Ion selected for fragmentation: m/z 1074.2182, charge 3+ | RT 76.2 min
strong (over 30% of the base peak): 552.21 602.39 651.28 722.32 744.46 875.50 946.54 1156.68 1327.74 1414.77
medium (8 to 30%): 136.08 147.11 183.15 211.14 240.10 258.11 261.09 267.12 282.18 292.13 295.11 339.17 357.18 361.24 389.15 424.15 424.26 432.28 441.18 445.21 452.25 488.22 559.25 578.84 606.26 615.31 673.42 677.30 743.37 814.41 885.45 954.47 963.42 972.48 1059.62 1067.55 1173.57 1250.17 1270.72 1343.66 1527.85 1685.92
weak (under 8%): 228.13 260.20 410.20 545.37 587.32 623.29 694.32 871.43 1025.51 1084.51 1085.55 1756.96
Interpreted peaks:
147.11,y1 +K
260.20,y2 +L
361.24,y3 +T
432.28,y4 +A
545.37,y5 +L
602.39,y6 +G
673.42,y7 +A
744.46,y8 +A
875.50,y9 +M
946.54,y10 +A
1059.62,y11 +L
1156.68,y12 +P
578.84,y12++
1270.72,y13 +N
1327.74,y14 +G
1414.77,y15 +S
1527.85,y16 +L
1685.92,y18 +GT
1756.96,y19 +A
1250.17,y26++
295.11,b2 +YM
424.15,b3 +E
552.21,b4 +Q
651.28,b5 +V
722.32,b6 +A
963.42,b9 +PSG
1173.57,b11 +PI
267.12,a2
623.29,a5
694.32,a6
183.15,internal PI-CO
211.14,internal PI
228.13,internal QV
240.10,internal EQ-H2O
258.11,internal EQ
261.09,internal ME
282.18,internal PLA
292.13,internal YQ
339.17,internal PSGP
357.18,internal EQV
389.15,internal MEQ
452.25,internal PSGPI
488.22,internal MEQV
615.31,internal PSGPIY
136.08,Y immonium
Proposed peptides:
  YMEQVAPSGPIYQAGTLSGNPLAMAAGLATLK - 0.99
PTMs: none
Intensity explained: 81%
Backbone bonds with an ion: 25 of 31
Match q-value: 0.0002
Residues the ladder does not order: Y1-M2, P7-G9, P10-I11, Y12-Q13, G15-T16

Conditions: Proteolysis: trypsin. Instrument and fragmentation method: Orbitrap Exploris 480, HCD.